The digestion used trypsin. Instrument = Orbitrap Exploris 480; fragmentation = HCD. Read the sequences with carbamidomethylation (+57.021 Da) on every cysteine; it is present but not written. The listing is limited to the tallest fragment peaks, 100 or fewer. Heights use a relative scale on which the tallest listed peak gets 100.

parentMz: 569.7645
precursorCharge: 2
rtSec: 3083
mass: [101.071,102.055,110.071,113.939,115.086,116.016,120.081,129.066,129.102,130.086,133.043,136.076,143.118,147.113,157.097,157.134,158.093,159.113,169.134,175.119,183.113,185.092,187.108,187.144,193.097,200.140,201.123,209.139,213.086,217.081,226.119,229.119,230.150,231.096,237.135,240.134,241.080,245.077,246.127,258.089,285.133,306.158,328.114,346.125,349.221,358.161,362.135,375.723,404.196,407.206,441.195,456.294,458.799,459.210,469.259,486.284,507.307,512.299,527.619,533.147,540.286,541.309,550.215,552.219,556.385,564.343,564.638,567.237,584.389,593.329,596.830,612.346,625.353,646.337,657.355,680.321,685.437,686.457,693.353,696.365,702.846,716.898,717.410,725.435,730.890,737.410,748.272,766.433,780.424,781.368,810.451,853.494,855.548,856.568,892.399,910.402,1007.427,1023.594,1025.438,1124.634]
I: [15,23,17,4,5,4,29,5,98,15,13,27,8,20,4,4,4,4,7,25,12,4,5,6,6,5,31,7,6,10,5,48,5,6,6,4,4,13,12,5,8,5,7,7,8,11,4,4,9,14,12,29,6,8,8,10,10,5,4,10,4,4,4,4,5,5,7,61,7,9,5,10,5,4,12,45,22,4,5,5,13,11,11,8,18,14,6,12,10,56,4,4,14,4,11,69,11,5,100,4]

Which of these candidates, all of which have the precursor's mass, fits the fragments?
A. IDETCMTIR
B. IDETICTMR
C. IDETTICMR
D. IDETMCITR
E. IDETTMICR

It's B: IDETICTMR. The counts of b and y ions that match are 8 for A, 11 for B, 9 for C, 8 for D and 8 for E.

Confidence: almost certain
Fragment annotation: {"imm E": 102.06, "imm C(cam)": 133.04, "y1-NH3": 158.09, "y1": 175.12, "a2": 201.12, "b2": 229.12, "y2": 306.16, "DET-H2O internal": 328.11, "DET internal": 346.13, "b3": 358.16, "y3": 407.21, "b4-H2O": 441.20, "b4": 459.21, "y4-NH3": 550.22, "y4": 567.24, "y5": 680.32, "y6": 781.37, "y7-H2O": 892.40, "y7": 910.40, "y8-H2O": 1007.43, "y8": 1025.44}